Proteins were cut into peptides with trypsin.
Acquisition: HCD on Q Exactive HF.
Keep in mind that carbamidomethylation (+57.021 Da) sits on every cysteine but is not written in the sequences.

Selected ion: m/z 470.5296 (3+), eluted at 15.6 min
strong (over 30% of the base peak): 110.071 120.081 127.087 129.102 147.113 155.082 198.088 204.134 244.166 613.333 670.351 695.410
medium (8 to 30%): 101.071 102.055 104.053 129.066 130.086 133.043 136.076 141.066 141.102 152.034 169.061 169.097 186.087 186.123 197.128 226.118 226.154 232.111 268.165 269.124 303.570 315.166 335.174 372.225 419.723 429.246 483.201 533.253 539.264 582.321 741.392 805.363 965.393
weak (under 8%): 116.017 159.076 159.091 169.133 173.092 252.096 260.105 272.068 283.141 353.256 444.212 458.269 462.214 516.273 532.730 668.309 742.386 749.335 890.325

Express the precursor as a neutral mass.
A neutral mass of 1408.567 Da follows from (m/z − 1.00728) × 3.

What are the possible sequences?
GQCVCHEGFMGK
ID confidence: 99%
Could also be: none

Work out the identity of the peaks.
y1: 147.11
y2: 204.13
y3: 335.17
y5: 539.26
y6: 668.31
y7: 805.36
y8: 965.39
y8²⁺: 483.20
y9²⁺: 532.73
b2: 186.09
y1-H2O: 129.10
y1-NH3: 130.09
y2-H2O: 186.12
b2-NH3: 169.06
immonium Q: 101.07
immonium E: 102.06
immonium M: 104.05
immonium H: 110.07
immonium F: 120.08
immonium C(cam): 133.04

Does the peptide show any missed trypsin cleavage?
No missed cleavages.

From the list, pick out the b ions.
b2.

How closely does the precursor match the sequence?
The expected m/z is 470.5301, making the error -1.2 ppm.

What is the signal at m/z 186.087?
The identity of the m/z 186.087 peak is b2: the first 2 residues (GQ), charge 1+.